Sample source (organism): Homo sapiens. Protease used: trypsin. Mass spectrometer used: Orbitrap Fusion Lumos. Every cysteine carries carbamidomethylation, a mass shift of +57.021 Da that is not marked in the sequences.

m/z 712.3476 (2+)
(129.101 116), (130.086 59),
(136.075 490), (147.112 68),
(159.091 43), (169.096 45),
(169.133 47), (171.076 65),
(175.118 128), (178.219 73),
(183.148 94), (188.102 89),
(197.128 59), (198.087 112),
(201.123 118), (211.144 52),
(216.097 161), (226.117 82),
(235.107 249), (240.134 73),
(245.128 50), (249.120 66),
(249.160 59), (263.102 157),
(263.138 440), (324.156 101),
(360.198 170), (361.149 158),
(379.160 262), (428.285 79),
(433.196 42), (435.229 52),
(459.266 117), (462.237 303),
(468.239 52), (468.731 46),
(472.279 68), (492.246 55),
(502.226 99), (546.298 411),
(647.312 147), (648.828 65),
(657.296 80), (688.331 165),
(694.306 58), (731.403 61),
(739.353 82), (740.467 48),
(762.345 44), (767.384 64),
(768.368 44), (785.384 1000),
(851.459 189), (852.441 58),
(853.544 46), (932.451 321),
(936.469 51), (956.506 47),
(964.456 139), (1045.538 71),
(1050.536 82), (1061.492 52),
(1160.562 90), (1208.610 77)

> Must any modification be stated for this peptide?
No modification to report.

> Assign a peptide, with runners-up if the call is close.
1. NTYIFPPEPSMK [99%]

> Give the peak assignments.
129.101 → y1-H2O
130.086 → y1-NH3
136.075 → imm Y
147.112 → y1
188.102 → a2
198.087 → b2-H2O
216.097 → b2
245.128 → int FP
324.156 → int PPE
361.149 → b3-H2O
379.160 → b3
462.237 → y4
492.246 → b4
688.331 → y6
785.384 → y7
932.451 → y8
1045.538 → y9
1208.610 → y10

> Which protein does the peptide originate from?
Methylmalonyl-CoA mutase, mitochondrial (MMUT, P22033), residues 229 to 240.

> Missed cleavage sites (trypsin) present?
No missed cleavages.

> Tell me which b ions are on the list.
b2, b3 and b4.